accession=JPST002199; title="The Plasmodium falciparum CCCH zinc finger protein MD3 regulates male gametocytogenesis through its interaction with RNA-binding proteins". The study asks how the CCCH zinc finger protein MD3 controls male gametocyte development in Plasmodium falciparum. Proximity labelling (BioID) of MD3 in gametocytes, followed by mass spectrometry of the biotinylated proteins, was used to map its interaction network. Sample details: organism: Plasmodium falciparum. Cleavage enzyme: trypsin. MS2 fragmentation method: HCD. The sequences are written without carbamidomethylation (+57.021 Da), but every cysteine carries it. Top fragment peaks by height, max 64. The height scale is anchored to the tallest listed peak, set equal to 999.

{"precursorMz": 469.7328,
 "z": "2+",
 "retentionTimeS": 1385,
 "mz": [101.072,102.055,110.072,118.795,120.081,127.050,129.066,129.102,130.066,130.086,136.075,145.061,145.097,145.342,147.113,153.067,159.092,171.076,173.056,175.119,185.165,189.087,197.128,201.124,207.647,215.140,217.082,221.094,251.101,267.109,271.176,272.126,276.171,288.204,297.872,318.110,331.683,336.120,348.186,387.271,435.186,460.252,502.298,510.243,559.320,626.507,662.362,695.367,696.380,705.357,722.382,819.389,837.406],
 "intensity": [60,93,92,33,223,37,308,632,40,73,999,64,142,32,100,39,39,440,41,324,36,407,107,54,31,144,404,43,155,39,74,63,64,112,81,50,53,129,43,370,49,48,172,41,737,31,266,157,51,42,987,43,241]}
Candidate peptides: {"TDYGDVIR": 0.99}
Modified residues: none | Elemental formula: C40H63N11O15 | Error: +0.6 ppm | Backbone bonds with an ion: 7 of 7 | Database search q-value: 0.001 | Measured neutral mass: 937.451 Da | Specificity: one end was not made by the enzyme | Order not shown by the fragments: none
Fragment matches: 136.075 [Y immonium] | 722.382 [y6] | 559.320 [y5] | 189.087 [a2] | 217.082 [b2] | 387.271 [y3] | 175.119 [y1] | 837.406 [y7] | 502.298 [y4] | 336.120 [internal-DYG] | 288.204 [y2] | 271.176 [y2-NH3] | 145.061 [internal-GD-CO] | 272.126 [internal-GDV] | 435.186 [internal-YGDV] | 221.094 [internal-YG] | 705.357 [y6-NH3] | 173.056 [internal-GD]